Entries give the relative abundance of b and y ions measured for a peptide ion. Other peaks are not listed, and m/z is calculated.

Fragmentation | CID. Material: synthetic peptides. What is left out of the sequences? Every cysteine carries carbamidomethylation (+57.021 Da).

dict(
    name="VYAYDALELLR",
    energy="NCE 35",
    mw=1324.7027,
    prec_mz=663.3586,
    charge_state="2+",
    ms2=[(1063.578, 999, "y(9)"), (829.478, 517, "y(7)"), (992.541, 515, "y(8)"), (530.330, 317, "y(4)"), (263.139, 265, "b(2)"), (643.414, 215, "y(5)"), (714.451, 215, "y(6)"), (334.176, 211, "b(3)"), (1151.598, 172, "b(10)"), (401.287, 161, "y(3)"), (796.388, 141, "b(7)"), (613.824, 121, "y(10)++"), (612.266, 109, "b(5)"), (1038.514, 108, "b(9)"), (925.430, 104, "b(8)"), (288.203, 99, "y(2)"), (497.239, 81, "b(4)"), (683.304, 68, "b(6)"), (532.293, 40, "y(9)++"), (1226.642, 29, "y(10)"), (415.243, 8, "y(7)++"), (322.211, 2, "y(5)++")]
)

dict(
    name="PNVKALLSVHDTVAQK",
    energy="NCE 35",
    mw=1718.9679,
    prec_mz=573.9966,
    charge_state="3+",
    ms2=[(399.709, 999, "y(7)++"), (661.352, 921, "y(6)"), (705.409, 912, "y(13)++"), (754.943, 724, "y(14)++"), (641.362, 686, "y(12)++"), (787.438, 676, "b(15)++"), (723.409, 580, "b(14)++"), (530.319, 542, "b(10)++"), (798.410, 494, "y(7)"), (546.325, 473, "y(5)"), (811.965, 347, "y(15)++"), (922.572, 311, "b(9)"), (212.103, 307, "b(2)"), (492.759, 270, "y(9)++"), (311.171, 262, "b(3)"), (736.472, 233, "b(7)"), (605.843, 220, "y(11)++"), (587.833, 165, "b(11)++"), (638.356, 155, "b(12)++"), (510.303, 151, "b(5)"), (449.243, 148, "y(8)++"), (549.301, 146, "y(10)++"), (687.891, 144, "b(13)++"), (439.266, 129, "b(4)"), (823.504, 127, "b(8)"), (346.208, 125, "y(3)"), (445.277, 122, "y(4)"), (984.511, 122, "y(9)"), (623.388, 94, "b(6)"), (897.479, 68, "y(8)"), (275.171, 62, "y(2)"), (412.255, 62, "b(8)++"), (461.790, 57, "b(9)++"), (312.197, 52, "b(6)++"), (273.666, 30, "y(5)++"), (368.739, 24, "b(7)++"), (331.179, 18, "y(6)++"), (1097.595, 17, "y(10)"), (1210.679, 14, "y(11)"), (220.137, 12, "b(4)++"), (1059.631, 11, "b(10)"), (223.142, 9, "y(4)++"), (1281.716, 5, "y(12)"), (1445.811, 3, "b(14)"), (1174.658, 2, "b(11)"), (1374.774, 2, "b(13)")]
)

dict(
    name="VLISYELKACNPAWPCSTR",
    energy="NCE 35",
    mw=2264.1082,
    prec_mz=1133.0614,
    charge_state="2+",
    ms2=[(620.282, 999, "y(5)"), (1319.562, 778, "y(11)"), (974.451, 566, "y(8)"), (1645.841, 483, "b(14)"), (1248.525, 339, "y(10)"), (806.361, 333, "y(6)"), (1088.494, 331, "y(9)"), (1447.657, 299, "y(12)"), (1017.598, 235, "b(9)"), (1291.672, 202, "b(11)"), (1560.741, 144, "y(13)"), (705.382, 136, "b(6)"), (1026.985, 116, "y(17)++"), (1459.761, 102, "b(13)"), (818.466, 94, "b(7)"), (1083.527, 90, "y(18)++"), (877.398, 69, "y(7)"), (1177.629, 68, "b(10)"), (970.443, 66, "y(16)++"), (1689.784, 63, "y(14)"), (780.874, 44, "y(13)++"), (946.561, 44, "b(8)"), (724.332, 31, "y(12)++"), (1388.724, 30, "b(12)"), (926.927, 25, "y(15)++"), (1939.879, 24, "y(16)"), (363.199, 22, "y(3)"), (660.285, 22, "y(11)++"), (845.395, 22, "y(14)++"), (1852.847, 19, "y(15)"), (523.229, 18, "y(4)"), (646.339, 16, "b(11)++"), (823.424, 14, "b(14)++"), (544.751, 13, "y(9)++"), (1989.956, 13, "b(17)"), (1742.893, 12, "b(15)"), (576.339, 12, "b(5)"), (589.318, 12, "b(10)++"), (413.276, 9, "b(4)"), (1902.924, 7, "b(16)"), (995.482, 5, "b(17)++"), (730.384, 4, "b(13)++"), (326.244, 4, "b(3)"), (1046.005, 3, "b(18)++"), (509.303, 2, "b(9)++")]
)

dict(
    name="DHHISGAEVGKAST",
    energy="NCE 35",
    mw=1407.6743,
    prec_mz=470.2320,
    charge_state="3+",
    ms2=[(424.188, 999, "b(8)++"), (463.251, 905, "y(5)"), (562.320, 544, "y(6)"), (359.667, 304, "b(7)++"), (847.369, 267, "b(8)"), (645.315, 218, "b(13)++"), (718.327, 148, "b(7)"), (691.362, 147, "y(7)"), (410.214, 144, "y(9)++"), (281.663, 131, "y(6)++"), (406.230, 118, "y(4)"), (601.799, 82, "b(12)++"), (503.236, 77, "b(4)"), (295.638, 75, "b(5)++"), (346.185, 67, "y(7)++"), (590.268, 67, "b(5)"), (647.290, 62, "b(6)"), (647.331, 62, "y(13)++"), (324.148, 60, "b(6)++"), (390.152, 53, "b(3)"), (502.233, 48, "b(10)++"), (566.281, 40, "b(11)++"), (819.421, 36, "y(9)"), (578.801, 30, "y(12)++"), (253.093, 30, "b(2)"), (453.730, 28, "y(10)++"), (473.723, 18, "b(9)++"), (278.135, 18, "y(3)"), (381.703, 14, "y(8)++"), (207.098, 11, "y(2)"), (762.399, 10, "y(8)"), (252.122, 9, "b(4)++"), (510.272, 8, "y(11)++"), (946.438, 6, "b(9)"), (906.453, 6, "y(10)"), (1003.459, 2, "b(10)"), (232.129, 2, "y(5)++"), (1019.537, 1, "y(11)"), (195.580, 1, "b(3)++")]
)

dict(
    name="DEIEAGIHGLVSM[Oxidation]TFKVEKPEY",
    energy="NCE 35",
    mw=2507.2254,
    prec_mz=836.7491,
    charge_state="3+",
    ms2=[(890.951, 999, "y(15)++"), (976.003, 747, "y(17)++"), (1011.522, 689, "y(18)++"), (1076.043, 633, "y(19)++"), (892.477, 402, "y(7)"), (1051.035, 398, "b(19)++"), (408.177, 285, "y(3)"), (822.421, 226, "y(14)++"), (1132.585, 221, "y(20)++"), (764.383, 176, "y(6)"), (947.493, 167, "y(16)++"), (865.405, 166, "b(8)"), (1134.579, 150, "b(11)"), (922.427, 140, "b(9)"), (922.467, 140, "b(17)++"), (1035.510, 131, "b(10)"), (986.988, 110, "b(18)++"), (615.262, 109, "b(6)"), (536.271, 102, "y(4)"), (728.346, 98, "b(7)"), (687.834, 80, "y(11)++"), (665.314, 75, "y(5)"), (358.161, 72, "b(3)"), (737.368, 69, "y(12)++"), (1374.661, 69, "y(11)"), (245.077, 67, "b(2)"), (872.932, 67, "b(16)++"), (487.203, 60, "b(4)"), (793.910, 59, "y(13)++"), (808.885, 53, "b(15)++"), (1164.083, 52, "b(21)++"), (1039.546, 50, "y(8)"), (558.241, 45, "b(5)"), (735.351, 41, "b(14)++"), (1140.594, 40, "y(9)"), (644.318, 35, "y(10)++"), (1616.762, 32, "b(15)"), (570.800, 26, "y(9)++"), (1099.562, 25, "b(20)++"), (520.277, 23, "y(8)++"), (518.259, 22, "b(10)++"), (446.742, 22, "y(7)++"), (1221.611, 20, "b(12)"), (611.309, 19, "b(12)++"), (1287.629, 17, "y(10)"), (684.827, 16, "b(13)++"), (1368.646, 16, "b(13)"), (1469.694, 16, "b(14)"), (1473.729, 15, "y(12)"), (1643.835, 12, "y(14)"), (567.793, 10, "b(11)++"), (1744.857, 10, "b(16)"), (311.124, 8, "y(2)"), (1586.813, 4, "y(13)"), (433.206, 3, "b(8)++"), (461.717, 3, "b(9)++"), (333.161, 2, "y(5)++"), (1780.894, 2, "y(15)"), (1843.926, 1, "b(17)"), (1972.969, 1, "b(18)")]
)

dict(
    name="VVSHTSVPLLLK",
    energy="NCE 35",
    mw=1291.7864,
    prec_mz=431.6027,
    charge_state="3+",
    ms2=[(547.832, 999, "y(10)++"), (292.213, 322, "y(5)++"), (583.418, 281, "y(5)"), (597.366, 262, "y(11)++"), (341.747, 143, "y(6)++"), (199.144, 102, "b(2)"), (611.315, 67, "b(6)"), (710.383, 66, "b(7)"), (355.695, 50, "b(7)++"), (373.281, 19, "y(3)"), (306.161, 19, "b(6)++"), (486.365, 18, "y(4)"), (682.486, 16, "y(6)"), (769.518, 15, "y(7)"), (870.566, 14, "y(8)"), (504.316, 11, "y(9)++"), (404.222, 9, "b(8)++"), (517.306, 9, "b(10)++"), (423.235, 8, "b(4)"), (260.197, 6, "y(2)"), (460.764, 6, "b(9)++"), (524.283, 4, "b(5)"), (262.645, 4, "b(5)++"), (147.113, 3, "y(1)"), (1033.604, 2, "b(10)"), (920.520, 2, "b(9)"), (212.121, 2, "b(4)++"), (573.848, 2, "b(11)++"), (286.176, 1, "b(3)"), (187.144, 1, "y(3)++"), (435.787, 1, "y(8)++"), (243.686, 1, "y(4)++")]
)

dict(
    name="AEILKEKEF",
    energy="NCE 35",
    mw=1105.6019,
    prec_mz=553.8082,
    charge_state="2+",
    ms2=[(471.269, 999, "b(8)++"), (453.768, 946, "y(7)++"), (793.445, 515, "y(6)"), (680.361, 491, "y(5)"), (314.171, 355, "b(3)"), (812.488, 312, "b(7)"), (906.529, 279, "y(7)"), (201.087, 273, "b(2)"), (941.530, 243, "b(8)"), (684.393, 151, "b(6)"), (427.255, 119, "b(4)"), (166.086, 119, "y(1)"), (423.224, 99, "y(3)"), (295.129, 92, "y(2)"), (518.290, 86, "y(8)++"), (397.226, 78, "y(6)++"), (278.179, 48, "b(5)++"), (406.747, 41, "b(7)++"), (340.684, 18, "y(5)++"), (1035.572, 7, "y(8)")]
)

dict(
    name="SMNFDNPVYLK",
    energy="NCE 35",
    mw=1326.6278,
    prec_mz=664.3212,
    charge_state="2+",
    ms2=[(848.451, 999, "y(7)"), (1109.563, 804, "y(9)"), (619.381, 722, "y(5)"), (555.285, 653, "y(9)++"), (995.520, 465, "y(8)"), (423.260, 457, "y(3)"), (620.805, 441, "y(10)++"), (733.424, 383, "y(6)"), (480.191, 259, "b(4)"), (260.197, 255, "y(2)"), (595.218, 228, "b(5)"), (1068.446, 208, "b(9)"), (1181.530, 178, "b(10)"), (333.123, 161, "b(3)"), (498.263, 138, "y(8)++"), (905.382, 133, "b(8)"), (709.261, 117, "b(6)"), (522.329, 107, "y(4)"), (219.080, 95, "b(2)"), (806.314, 32, "b(7)"), (310.194, 26, "y(5)++"), (367.216, 20, "y(6)++"), (1240.603, 3, "y(10)")]
)

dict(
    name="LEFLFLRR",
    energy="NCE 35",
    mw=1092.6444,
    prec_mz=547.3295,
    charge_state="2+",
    ms2=[(426.266, 999, "y(6)++"), (919.540, 311, "b(7)"), (243.134, 186, "b(2)"), (503.286, 145, "b(4)"), (175.119, 143, "y(1)"), (390.202, 142, "b(3)"), (851.525, 105, "y(6)"), (490.787, 96, "y(7)++"), (591.373, 91, "y(4)"), (704.457, 76, "y(5)"), (444.304, 71, "y(3)"), (352.732, 28, "y(5)++"), (650.355, 28, "b(5)"), (331.220, 27, "y(2)"), (460.274, 20, "b(7)++"), (763.439, 18, "b(6)"), (296.190, 18, "y(4)++"), (980.568, 4, "y(7)")]
)

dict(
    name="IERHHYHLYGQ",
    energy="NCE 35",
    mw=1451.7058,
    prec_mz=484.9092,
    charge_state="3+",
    ms2=[(653.826, 999, "b(10)++"), (625.315, 882, "b(9)++"), (543.783, 468, "b(8)++"), (459.217, 86, "y(7)++"), (204.098, 82, "y(2)"), (536.294, 50, "b(4)"), (147.076, 46, "y(1)"), (367.161, 43, "y(3)"), (605.797, 38, "y(9)++"), (836.416, 27, "b(6)"), (337.180, 24, "b(5)++"), (418.712, 22, "b(6)++"), (670.318, 21, "y(10)++"), (673.353, 20, "b(5)"), (617.304, 19, "y(5)"), (780.367, 14, "y(6)"), (487.241, 9, "b(7)++"), (399.235, 7, "b(3)"), (268.651, 7, "b(4)++"), (243.134, 5, "b(2)"), (480.245, 5, "y(4)"), (973.475, 3, "b(7)"), (917.426, 3, "y(7)"), (527.746, 2, "y(8)++"), (390.687, 1, "y(6)++"), (1086.559, 1, "b(8)"), (200.121, 1, "b(3)++"), (309.156, 1, "y(5)++")]
)

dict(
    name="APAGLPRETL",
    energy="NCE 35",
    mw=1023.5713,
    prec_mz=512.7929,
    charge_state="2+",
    ms2=[(615.346, 999, "y(5)"), (477.274, 681, "y(9)++"), (410.240, 453, "b(5)"), (856.489, 289, "y(8)"), (785.452, 254, "y(7)"), (447.246, 152, "b(9)++"), (169.097, 81, "b(2)"), (240.134, 63, "b(3)"), (728.430, 62, "y(6)"), (297.156, 49, "b(4)"), (428.748, 37, "y(8)++"), (792.436, 19, "b(8)"), (893.484, 18, "b(9)"), (396.722, 16, "b(8)++"), (308.177, 12, "y(5)++"), (364.719, 12, "y(6)++"), (233.150, 11, "y(2)"), (953.541, 10, "y(9)"), (518.293, 9, "y(4)"), (663.394, 8, "b(7)"), (393.229, 8, "y(7)++"), (362.192, 4, "y(3)"), (507.293, 2, "b(6)"), (332.200, 1, "b(7)++")]
)

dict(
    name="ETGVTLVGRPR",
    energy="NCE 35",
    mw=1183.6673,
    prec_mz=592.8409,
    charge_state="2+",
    ms2=[(584.363, 999, "y(5)"), (528.320, 415, "y(10)++"), (485.294, 74, "y(4)"), (798.494, 70, "y(7)"), (477.796, 66, "y(9)++"), (913.510, 60, "b(9)"), (272.172, 54, "y(2)"), (399.751, 37, "y(7)++"), (697.447, 33, "y(6)"), (1010.563, 20, "b(10)"), (428.273, 15, "y(3)"), (288.119, 13, "b(3)"), (449.285, 12, "y(8)++"), (349.227, 9, "y(6)++"), (175.119, 8, "y(1)"), (387.187, 7, "b(4)"), (700.388, 7, "b(7)"), (954.584, 7, "y(9)"), (488.235, 7, "b(5)"), (292.685, 6, "y(5)++"), (601.319, 6, "b(6)"), (231.098, 5, "b(2)"), (757.409, 5, "b(8)"), (897.563, 5, "y(8)"), (505.785, 2, "b(10)++"), (457.259, 2, "b(9)++"), (1055.632, 1, "y(10)")]
)

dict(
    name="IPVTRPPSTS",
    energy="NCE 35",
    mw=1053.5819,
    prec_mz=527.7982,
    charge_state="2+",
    ms2=[(471.256, 999, "y(9)++"), (745.384, 195, "y(7)"), (844.452, 189, "y(8)"), (488.235, 107, "y(5)"), (567.361, 82, "b(5)"), (941.505, 51, "y(9)"), (644.336, 42, "y(6)"), (475.277, 38, "b(9)++"), (211.144, 36, "b(2)"), (422.730, 20, "y(8)++"), (310.213, 19, "b(3)"), (411.260, 9, "b(4)"), (848.499, 7, "b(8)"), (424.753, 5, "b(8)++"), (207.098, 4, "y(2)"), (949.547, 3, "b(9)"), (391.182, 3, "y(4)"), (664.414, 1, "b(6)"), (381.237, 1, "b(7)++"), (332.711, 1, "b(6)++"), (373.196, 1, "y(7)++"), (294.130, 1, "y(3)"), (322.672, 1, "y(6)++"), (761.467, 1, "b(7)"), (284.184, 1, "b(5)++")]
)

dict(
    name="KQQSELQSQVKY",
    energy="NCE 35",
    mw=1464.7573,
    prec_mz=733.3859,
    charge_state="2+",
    ms2=[(1156.596, 999, "b(10)"), (1057.527, 343, "b(9)"), (310.176, 262, "y(2)"), (842.437, 254, "b(7)"), (1209.611, 253, "y(10)"), (624.335, 252, "y(5)"), (1081.552, 185, "y(9)"), (669.338, 182, "y(11)++"), (865.478, 177, "y(7)"), (1337.670, 158, "y(11)"), (714.378, 149, "b(6)"), (601.294, 123, "b(5)"), (752.394, 111, "y(6)"), (578.801, 108, "b(10)++"), (929.469, 92, "b(8)"), (409.245, 92, "y(3)"), (642.849, 87, "b(11)++"), (994.520, 85, "y(8)"), (529.267, 54, "b(9)++"), (385.219, 41, "b(3)"), (537.303, 38, "y(4)"), (257.161, 36, "b(2)"), (465.238, 32, "b(8)++"), (472.251, 25, "b(4)"), (421.722, 20, "b(7)++"), (1284.691, 16, "b(11)"), (497.764, 15, "y(8)++"), (541.280, 11, "y(9)++"), (605.309, 7, "y(10)++"), (357.693, 6, "b(6)++")]
)